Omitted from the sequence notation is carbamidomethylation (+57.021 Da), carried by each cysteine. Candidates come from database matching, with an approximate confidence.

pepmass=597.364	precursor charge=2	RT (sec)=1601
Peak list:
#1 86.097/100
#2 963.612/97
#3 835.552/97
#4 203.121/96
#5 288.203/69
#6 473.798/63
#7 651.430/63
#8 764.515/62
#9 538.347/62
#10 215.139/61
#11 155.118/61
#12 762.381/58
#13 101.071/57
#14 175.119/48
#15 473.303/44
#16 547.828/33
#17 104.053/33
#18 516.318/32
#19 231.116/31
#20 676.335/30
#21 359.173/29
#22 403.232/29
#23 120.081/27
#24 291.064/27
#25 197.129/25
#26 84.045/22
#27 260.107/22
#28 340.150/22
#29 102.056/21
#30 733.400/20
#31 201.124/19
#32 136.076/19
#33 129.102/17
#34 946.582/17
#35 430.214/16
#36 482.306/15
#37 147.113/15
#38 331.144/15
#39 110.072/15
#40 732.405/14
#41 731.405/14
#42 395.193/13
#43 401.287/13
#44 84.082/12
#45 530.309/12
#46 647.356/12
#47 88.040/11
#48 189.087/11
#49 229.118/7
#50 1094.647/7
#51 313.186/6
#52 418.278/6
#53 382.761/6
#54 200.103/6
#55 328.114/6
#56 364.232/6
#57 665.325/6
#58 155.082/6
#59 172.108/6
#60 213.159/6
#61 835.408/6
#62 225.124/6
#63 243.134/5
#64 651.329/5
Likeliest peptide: VMQALLHIIR 99%
Modified residues: none | Formula: C54H96N16O12S | Theoretical neutral mass: 1192.7114 Da | Bond coverage: 9 of 9 | From protein: Importin-7 (IPO7, O95373) | Protein positions: 542-551
Annotated peaks:
y1 175.119
y2 288.203
y3 401.287
y4 538.347
y5 651.430
y6 764.515
y6++ 382.761
y7 835.552
y7++ 418.278
y8 963.612
y8++ 482.306
y9 1094.647
y9++ 547.828
b2 231.116
b3 359.173
b4 430.214
y8-NH3 946.582
y8-NH3++ 473.798
a2 203.121
int QA-CO 172.108
int QA 200.103
int MQ 260.107
int QAL 313.186
int MQA 331.144
int LLH 364.232
Imm-Q-NH3 84.045
Imm-L/I 86.097
Imm-Q 101.071
Imm-M 104.053
Imm-H 110.072

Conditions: The sample analysed here came from Homo sapiens. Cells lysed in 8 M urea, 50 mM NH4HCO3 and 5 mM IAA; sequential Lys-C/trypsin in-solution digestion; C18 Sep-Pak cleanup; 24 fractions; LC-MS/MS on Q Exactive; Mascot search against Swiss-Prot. The sample: run type: fraction series; strain: Hep3B; material: cells; health: hepatocellular carcinoma; method: Q Exactive, data-dependent LC-MS/MS; fraction: fraction 23. Note that fragmentation was by HCD.